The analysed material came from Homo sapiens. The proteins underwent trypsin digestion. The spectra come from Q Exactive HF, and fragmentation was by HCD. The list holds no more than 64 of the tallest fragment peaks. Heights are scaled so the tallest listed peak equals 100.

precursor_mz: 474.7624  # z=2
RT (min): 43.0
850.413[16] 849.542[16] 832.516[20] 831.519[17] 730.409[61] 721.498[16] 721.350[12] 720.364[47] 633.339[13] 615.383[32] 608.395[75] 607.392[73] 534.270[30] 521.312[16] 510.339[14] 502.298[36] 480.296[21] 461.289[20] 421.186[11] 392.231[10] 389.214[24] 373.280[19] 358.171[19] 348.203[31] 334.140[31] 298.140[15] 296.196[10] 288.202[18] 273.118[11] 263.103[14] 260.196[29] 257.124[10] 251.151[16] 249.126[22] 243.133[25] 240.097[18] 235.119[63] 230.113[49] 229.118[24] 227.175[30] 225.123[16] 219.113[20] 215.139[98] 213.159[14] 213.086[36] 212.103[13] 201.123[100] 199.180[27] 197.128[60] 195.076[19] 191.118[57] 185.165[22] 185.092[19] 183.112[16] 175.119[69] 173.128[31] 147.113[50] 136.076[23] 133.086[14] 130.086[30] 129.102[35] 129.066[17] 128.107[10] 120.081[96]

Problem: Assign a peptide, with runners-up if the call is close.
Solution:
  AFDLIVDR | 98%

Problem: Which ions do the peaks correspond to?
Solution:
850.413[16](?) 849.542[16](?) 832.516[20](?) 831.519[17](?) 730.409[61](y6) 721.498[16](?) 721.350[12](?) 720.364[47](?) 633.339[13](?) 615.383[32](y5) 608.395[75](?) 607.392[73](?) 534.270[30](?) 521.312[16](?) 510.339[14](?) 502.298[36](y4) 480.296[21](?) 461.289[20](?) 421.186[11](?) 392.231[10](?) 389.214[24](y3) 373.280[19](?) 358.171[19](?) 348.203[31](?) 334.140[31](b3) 298.140[15](?) 296.196[10](?) 288.202[18](?) 273.118[11](y2-NH3) 263.103[14](?) 260.196[29](?) 257.124[10](?) 251.151[16](?) 249.126[22](?) 243.133[25](?) 240.097[18](?) 235.119[63](?) 230.113[49](?) 229.118[24](?) 227.175[30](?) 225.123[16](?) 219.113[20](b2) 215.139[98](?) 213.159[14](?) 213.086[36](?) 212.103[13](?) 201.123[100](?) 199.180[27](?) 197.128[60](?) 195.076[19](?) 191.118[57](a2) 185.165[22](?) 185.092[19](?) 183.112[16](?) 175.119[69](y1) 173.128[31](?) 147.113[50](?) 136.076[23](?) 133.086[14](?) 130.086[30](?) 129.102[35](?) 129.066[17](?) 128.107[10](?) 120.081[96](immonium F)

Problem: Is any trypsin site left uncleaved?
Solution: The peptide contains none.

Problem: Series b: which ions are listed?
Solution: b2 and b3.